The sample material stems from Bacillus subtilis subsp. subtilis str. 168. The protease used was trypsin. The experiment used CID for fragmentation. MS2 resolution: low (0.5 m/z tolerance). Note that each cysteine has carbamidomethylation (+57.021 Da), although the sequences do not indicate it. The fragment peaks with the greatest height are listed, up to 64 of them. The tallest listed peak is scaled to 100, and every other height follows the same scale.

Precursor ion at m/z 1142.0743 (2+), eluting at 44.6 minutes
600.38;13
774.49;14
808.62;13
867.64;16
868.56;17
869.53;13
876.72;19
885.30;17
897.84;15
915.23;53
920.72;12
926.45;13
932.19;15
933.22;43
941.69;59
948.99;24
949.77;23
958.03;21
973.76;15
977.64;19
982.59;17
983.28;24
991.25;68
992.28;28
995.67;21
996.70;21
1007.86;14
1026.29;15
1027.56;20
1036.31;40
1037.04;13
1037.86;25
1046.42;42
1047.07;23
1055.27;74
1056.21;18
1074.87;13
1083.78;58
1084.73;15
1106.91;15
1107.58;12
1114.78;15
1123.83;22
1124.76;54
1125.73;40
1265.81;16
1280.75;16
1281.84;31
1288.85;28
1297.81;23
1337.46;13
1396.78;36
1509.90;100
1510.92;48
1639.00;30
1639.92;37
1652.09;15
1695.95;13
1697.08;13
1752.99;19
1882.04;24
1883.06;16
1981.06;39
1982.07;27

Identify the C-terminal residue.
V, valine.

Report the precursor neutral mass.
The m/z less the proton mass (1.00728), all multiplied by 2, is 2282.134 Da.

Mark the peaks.
774.49 → y7
1288.85 → y11
958.03 → y19^2
1007.86 → y20^2
1036.31 → y21^2
995.67 → b12
1265.81 → b14
1396.78 → b15
1509.90 → b16
1639.00 → b17
1752.99 → b18
1882.04 → b19
941.69 → b19^2
1981.06 → b20
991.25 → b20^2
1055.27 → b21^2
920.72 → y18-H2O^2
808.62 → b10-NH3
977.64 → b12-H2O
1083.78 → b22^2 or y22-H2O^2
1510.92 → b16 isotope
1639.92 → b17 isotope
1883.06 → b19 isotope
1982.07 → b20 isotope

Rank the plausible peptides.
VIGVGGGGNNAVNRMIENEVQGV (99%)

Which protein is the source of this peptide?
Cell division protein FtsZ (ftsZ, P17865), residues 16 to 38.